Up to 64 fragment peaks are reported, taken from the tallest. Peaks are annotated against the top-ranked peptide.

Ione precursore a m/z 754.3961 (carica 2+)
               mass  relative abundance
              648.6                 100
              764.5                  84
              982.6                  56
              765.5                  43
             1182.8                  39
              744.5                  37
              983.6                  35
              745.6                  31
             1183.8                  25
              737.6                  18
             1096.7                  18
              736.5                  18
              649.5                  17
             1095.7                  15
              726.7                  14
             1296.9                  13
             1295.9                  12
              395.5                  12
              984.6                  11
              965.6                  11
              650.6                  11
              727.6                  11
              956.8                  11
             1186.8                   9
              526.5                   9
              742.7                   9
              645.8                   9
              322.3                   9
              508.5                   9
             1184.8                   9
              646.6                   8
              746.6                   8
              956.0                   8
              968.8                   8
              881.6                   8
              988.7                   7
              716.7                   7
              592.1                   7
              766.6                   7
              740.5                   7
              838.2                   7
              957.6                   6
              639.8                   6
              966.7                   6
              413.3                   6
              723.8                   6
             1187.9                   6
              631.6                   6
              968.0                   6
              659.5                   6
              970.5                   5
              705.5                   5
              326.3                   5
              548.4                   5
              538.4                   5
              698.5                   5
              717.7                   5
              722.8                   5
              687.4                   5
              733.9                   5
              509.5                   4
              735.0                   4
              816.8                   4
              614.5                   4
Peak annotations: y2 at 322.3, y4 at 538.4, y6 at 764.5, y7 at 982.6, y8 at 1095.7, y8(2+) at 548.4, y9 at 1182.8, y9(2+) at 592.1, y10 at 1295.9, y10(2+) at 648.6, b3 at 326.3, b4 at 413.3, b5 at 526.5, b6 at 744.5, b8 at 970.5, b10 at 1186.8, y7-NH3 at 965.6, b4-H2O at 395.5, b5-H2O at 508.5, b6-H2O at 726.7, a6 at 716.7, y6 M+1 at 765.5, y7-NH3 M+1 at 966.7, y7 M+1 at 983.6, y9 M+1 at 1183.8, b10 M+1 at 1187.9
Best match: VILSLW[+31.9898]PETDFR, fairly high
Modifications: dioxidation on W6 | Elemental formula: C70H106N16O21 | Precursor mass error: +3.8 ppm | Share of listed intensity explained: 63% | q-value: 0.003 | Neutral mass: 1506.778 Da | Order not shown by the fragments: V1-I2, P7-E8, T9-D10, F11-R12

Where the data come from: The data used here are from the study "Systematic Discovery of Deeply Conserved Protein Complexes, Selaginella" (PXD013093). The material is from Selaginella moellendorffii. The protease used was trypsin. Tandem mass spectra were obtained on Orbitrap Fusion Lumos. Fragment m/z values are accurate only to about 0.5.